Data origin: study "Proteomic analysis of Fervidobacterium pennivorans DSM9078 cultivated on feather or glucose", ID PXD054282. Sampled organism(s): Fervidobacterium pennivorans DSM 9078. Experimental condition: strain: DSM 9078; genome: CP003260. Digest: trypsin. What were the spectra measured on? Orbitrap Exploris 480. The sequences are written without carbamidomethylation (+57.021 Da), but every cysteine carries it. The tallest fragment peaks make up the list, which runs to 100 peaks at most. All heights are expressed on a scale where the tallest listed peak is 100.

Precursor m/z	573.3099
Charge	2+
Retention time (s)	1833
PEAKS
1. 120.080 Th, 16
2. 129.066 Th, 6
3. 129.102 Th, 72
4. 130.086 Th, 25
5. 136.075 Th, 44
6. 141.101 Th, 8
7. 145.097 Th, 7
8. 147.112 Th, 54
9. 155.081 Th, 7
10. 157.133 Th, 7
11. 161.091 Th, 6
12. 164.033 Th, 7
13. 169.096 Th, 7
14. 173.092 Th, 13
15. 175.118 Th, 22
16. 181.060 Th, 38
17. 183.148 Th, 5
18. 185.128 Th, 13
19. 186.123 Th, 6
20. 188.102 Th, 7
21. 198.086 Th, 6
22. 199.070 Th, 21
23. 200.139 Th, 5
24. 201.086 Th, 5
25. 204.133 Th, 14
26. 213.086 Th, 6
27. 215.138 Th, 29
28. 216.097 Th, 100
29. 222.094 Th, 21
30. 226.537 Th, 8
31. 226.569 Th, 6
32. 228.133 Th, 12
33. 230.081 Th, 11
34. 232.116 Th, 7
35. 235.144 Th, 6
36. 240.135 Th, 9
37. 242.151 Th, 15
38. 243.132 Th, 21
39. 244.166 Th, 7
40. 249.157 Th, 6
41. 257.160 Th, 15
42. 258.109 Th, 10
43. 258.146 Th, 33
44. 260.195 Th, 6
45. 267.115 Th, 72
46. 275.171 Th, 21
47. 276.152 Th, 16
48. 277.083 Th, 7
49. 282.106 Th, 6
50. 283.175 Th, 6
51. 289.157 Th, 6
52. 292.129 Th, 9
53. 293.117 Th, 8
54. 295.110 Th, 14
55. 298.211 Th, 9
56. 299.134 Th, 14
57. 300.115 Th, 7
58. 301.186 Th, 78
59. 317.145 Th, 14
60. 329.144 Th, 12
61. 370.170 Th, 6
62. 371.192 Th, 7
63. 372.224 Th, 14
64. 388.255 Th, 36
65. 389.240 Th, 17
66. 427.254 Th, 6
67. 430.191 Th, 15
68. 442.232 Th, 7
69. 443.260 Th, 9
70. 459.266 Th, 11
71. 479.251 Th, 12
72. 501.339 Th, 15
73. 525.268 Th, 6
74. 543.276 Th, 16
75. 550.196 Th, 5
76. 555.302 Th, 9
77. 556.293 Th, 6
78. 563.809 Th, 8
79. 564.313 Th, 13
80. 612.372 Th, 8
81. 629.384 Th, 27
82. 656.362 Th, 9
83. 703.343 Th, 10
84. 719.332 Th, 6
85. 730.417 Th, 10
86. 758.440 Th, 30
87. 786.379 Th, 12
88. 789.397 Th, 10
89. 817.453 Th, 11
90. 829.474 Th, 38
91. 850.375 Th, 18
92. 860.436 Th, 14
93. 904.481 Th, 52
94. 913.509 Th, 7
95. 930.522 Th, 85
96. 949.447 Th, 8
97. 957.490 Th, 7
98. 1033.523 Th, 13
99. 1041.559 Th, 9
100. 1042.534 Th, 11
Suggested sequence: SQTAEQILQK (prob. 0.99)
PTMs: none
Theoretical neutral mass: 1144.6088 Da
Mass error: -3.1 ppm
Intensity explained: 39%
Bonds covered: 7 of 9
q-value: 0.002
From protein: Large ribosomal subunit protein uL13 (rplM, H9U9R4)
Location: 91-100
Taxon: Fervidobacterium pennivorans
Measured neutral mass: 1144.605 Da
Residues the ladder does not order: S1-Q2, E5-Q6
Peaks accounted for:
147.112  y1
275.171  y2
388.255  y3
501.339  y4
758.440  y6
829.474  y7
930.522  y8
216.097  b2
317.145  b3
129.102  y1-H2O
130.086  y1-NH3
257.160  y2-H2O
258.146  y2-NH3
612.372  y5-NH3
1041.559  y9-NH3
198.086  b2-H2O
199.070  b2-NH3
299.134  b3-H2O
300.115  b3-NH3
370.170  b4-H2O
188.102  a2
329.144  internal AEQ
371.192  internal EQI
430.191  internal QTAE
Probably co-isolated: MYMEM[+15.9949]AAPGK, 2+, precursor 572.74. Ions: y2 204.133, b2 295.110, y3 301.186, y4 372.224, y5 443.260, y7 719.332, y8 850.375